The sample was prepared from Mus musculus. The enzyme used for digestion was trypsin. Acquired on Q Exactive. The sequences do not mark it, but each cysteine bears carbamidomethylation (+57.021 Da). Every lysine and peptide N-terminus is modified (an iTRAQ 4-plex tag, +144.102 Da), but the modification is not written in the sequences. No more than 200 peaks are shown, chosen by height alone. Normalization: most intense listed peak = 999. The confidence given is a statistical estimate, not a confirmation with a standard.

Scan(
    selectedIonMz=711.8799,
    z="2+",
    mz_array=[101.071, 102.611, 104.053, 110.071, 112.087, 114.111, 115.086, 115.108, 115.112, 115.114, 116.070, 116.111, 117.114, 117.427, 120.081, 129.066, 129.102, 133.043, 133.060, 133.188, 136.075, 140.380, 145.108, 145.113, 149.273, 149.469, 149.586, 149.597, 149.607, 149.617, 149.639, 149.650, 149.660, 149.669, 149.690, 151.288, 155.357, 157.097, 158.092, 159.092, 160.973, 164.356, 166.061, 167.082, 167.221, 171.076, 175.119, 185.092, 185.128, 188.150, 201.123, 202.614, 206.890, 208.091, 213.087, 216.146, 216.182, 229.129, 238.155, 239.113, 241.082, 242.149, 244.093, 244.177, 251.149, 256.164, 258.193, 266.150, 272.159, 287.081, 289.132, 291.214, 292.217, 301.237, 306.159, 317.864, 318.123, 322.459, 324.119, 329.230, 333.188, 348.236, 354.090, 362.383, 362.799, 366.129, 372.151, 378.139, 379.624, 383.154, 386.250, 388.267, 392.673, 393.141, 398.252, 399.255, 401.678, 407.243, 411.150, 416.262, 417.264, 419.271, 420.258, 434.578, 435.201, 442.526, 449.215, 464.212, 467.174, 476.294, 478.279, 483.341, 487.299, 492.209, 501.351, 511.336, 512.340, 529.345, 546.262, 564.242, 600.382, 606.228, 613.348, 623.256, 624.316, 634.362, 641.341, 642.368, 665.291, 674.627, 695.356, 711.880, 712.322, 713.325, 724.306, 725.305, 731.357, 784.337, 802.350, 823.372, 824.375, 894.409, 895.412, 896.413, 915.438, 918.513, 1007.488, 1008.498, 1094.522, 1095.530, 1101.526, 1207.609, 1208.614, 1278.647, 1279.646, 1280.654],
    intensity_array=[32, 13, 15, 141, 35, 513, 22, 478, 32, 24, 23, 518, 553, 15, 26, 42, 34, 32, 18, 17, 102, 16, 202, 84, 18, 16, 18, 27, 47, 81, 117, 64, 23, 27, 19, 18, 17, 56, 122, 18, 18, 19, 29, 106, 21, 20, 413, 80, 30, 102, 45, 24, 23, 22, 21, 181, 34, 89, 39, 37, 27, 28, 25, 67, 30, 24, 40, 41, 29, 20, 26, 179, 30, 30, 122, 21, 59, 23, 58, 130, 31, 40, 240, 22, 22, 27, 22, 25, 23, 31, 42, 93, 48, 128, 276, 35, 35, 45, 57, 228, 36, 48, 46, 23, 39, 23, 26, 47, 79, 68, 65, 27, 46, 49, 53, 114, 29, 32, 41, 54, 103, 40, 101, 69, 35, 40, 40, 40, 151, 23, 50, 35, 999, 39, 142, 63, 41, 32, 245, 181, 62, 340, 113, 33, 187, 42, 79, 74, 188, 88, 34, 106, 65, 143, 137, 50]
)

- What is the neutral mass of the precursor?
  From (m/z − 1.00728) × 2 we get 1421.745 Da.

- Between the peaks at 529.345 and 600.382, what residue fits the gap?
  Gap: 71.037 | Match: alanine (A) | Residue mass: 71.037

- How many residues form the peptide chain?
  13 residues long.

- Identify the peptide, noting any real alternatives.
  ALSIAVTGSGSCR
Probability: 99%

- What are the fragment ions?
  y1 175.119
y6 623.256
y7 724.306
y8 823.372
y9 894.409
y10 1007.488
y11 1094.522
y12 1207.609
b1 216.146
b2 329.230
b3 416.262
b4 529.345
b5 600.382
y1-NH3 158.092
y2-NH3 318.123
y6-NH3 606.228
b3-H2O 398.252
b4-H2O 511.336
a1 188.150
a2 301.237
a3 388.267
a4 501.351
parent++ 711.880
int SIA 272.159
R-NH3 immonium 112.087
C(cam) immonium 133.043
whole tag 145.108
reporter 114.111
reporter 115.108
reporter 115.112
reporter 115.114
reporter 116.111
reporter 117.114
b3-H2O isotope 399.255
b3 isotope 417.264
b4-H2O isotope 512.340
y7 isotope 725.305
y8 isotope 824.375
y9 isotope 895.412
y9 2nd isotope 896.413
y10 isotope 1008.498
y11 isotope 1095.530
y12 isotope 1208.614